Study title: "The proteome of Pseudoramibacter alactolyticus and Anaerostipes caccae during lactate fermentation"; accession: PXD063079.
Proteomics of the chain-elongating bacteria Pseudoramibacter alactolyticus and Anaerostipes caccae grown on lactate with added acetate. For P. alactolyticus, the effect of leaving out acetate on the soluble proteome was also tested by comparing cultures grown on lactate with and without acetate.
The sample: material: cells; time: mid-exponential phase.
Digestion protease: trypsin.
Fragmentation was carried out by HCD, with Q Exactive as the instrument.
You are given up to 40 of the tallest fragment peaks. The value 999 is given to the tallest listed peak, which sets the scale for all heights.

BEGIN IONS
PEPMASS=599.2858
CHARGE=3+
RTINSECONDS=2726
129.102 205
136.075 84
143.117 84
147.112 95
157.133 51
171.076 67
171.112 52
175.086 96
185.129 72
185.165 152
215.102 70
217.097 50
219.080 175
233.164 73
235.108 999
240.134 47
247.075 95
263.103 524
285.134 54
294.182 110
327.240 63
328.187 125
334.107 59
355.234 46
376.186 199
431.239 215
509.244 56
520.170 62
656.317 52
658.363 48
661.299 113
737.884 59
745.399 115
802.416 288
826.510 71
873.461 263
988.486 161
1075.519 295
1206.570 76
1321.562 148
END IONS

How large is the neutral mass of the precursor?
Computed: 1794.836 Da. Method: (m/z − 1.00728) × 3.

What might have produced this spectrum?
1) DFLVDMSDAGSQVHFK (firm)

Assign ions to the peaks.
235.11 a(2), 263.10 b(2), 1075.52 y(10), 802.42 y(7), 873.46 y(8), 431.24 y(3), 129.10 y(1)-18, 376.19 b(3), 219.08 int(MS), 988.49 y(9), 328.19 int(LVD), 745.40 y(6), 661.30 y(12)^2, 294.18 y(2), 247.08 int(DM), 147.11 y(1), 1206.57 y(11), 215.10 int(VD), 334.11 int(DMS), 285.13 int(HF), 658.36 y(5)

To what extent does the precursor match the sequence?
Error in ppm: +6.1 (calculated m/z 599.2822).

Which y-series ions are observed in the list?
y1, y2, y3, y5, y6, y7, y8, y9, y10, y11 and y12.